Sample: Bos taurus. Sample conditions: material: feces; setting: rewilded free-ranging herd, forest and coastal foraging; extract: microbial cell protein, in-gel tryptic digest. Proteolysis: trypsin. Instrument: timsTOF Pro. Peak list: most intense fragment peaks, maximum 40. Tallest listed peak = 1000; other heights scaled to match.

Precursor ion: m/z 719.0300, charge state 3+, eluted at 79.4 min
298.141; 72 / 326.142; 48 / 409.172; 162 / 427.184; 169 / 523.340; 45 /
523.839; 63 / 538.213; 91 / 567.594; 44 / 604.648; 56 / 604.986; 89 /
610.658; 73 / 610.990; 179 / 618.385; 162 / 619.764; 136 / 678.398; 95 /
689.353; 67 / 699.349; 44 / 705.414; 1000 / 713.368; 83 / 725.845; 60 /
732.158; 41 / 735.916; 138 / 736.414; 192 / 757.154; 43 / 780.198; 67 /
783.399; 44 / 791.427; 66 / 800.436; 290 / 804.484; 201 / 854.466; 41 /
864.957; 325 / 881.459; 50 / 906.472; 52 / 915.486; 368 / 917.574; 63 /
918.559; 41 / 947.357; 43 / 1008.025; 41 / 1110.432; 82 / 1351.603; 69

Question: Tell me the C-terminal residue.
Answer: Lysine, written K.

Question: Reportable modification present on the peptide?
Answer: Yes. To report: cyclisation to pyroglutamate on the N-terminus.

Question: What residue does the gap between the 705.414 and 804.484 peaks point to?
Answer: The spacing comes out at 99.070. That corresponds to valine (V), residue mass 99.068.

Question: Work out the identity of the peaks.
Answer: a3 (298.141); b4-H2O (409.172); b4 (427.184); y10++ (523.340); b5-H2O (538.213); y16+++ (610.658); y6 (618.385); b10++ (619.764); y12++ (678.398); y7 (705.414); prec-NH3+++ (713.368); b12++ (725.845); y13++ (735.916); y13++ M+1 (736.414); y14-H2O++ (791.427); y14++ (800.436); y8 (804.484); y15++ (864.957); y16-H2O++ (906.472); y16++ (915.486); y9 (917.574); b8 (947.357); b9 (1110.432); b11 (1351.603)

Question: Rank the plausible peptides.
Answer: (pyro)-QDVTEEDFYKLVSGLTVTK
Confidence: 99%